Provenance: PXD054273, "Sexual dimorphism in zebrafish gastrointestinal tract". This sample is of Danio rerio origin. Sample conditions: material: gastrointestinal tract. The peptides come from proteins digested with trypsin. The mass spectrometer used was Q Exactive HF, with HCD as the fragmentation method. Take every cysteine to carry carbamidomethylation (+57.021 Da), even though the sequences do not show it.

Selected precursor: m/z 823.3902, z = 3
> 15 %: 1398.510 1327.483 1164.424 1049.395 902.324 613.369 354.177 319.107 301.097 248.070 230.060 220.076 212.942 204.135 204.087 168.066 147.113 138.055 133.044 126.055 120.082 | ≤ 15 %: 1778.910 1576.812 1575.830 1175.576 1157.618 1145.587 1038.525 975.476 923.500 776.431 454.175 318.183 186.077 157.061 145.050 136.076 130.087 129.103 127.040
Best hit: GIFIN(HexNAc2Hex3)DSNGDILIGK (confidence 90%)
Modifications: an N-glycan of composition HexNAc2Hex3 on N5 | Chemical formula: C104H170N20O48 | Mass error: +0.5 ppm | Share of listed intensity explained: 29% | Bonds covered: 4 of 14 | Protein match: Lysosomal alpha-glucosidase isoform X1 (gaa2, A0A8M3AXU8) | Residues: 497-511 | Residues the ladder does not order: G1-F3, N5-I13
Peak identities: 120.082: F immonium, 129.103: y1-H2O, 130.087: y1-NH3, 138.055: oxonium HexNAc fragment, 147.113: y1, 168.066: oxonium HexNAc-2H2O, 186.077: oxonium HexNAc-H2O, 204.087: oxonium HexNAc, 204.135: y2, 318.183: b3, 1145.587: y11, 1575.830: Y0, 1778.910: Y1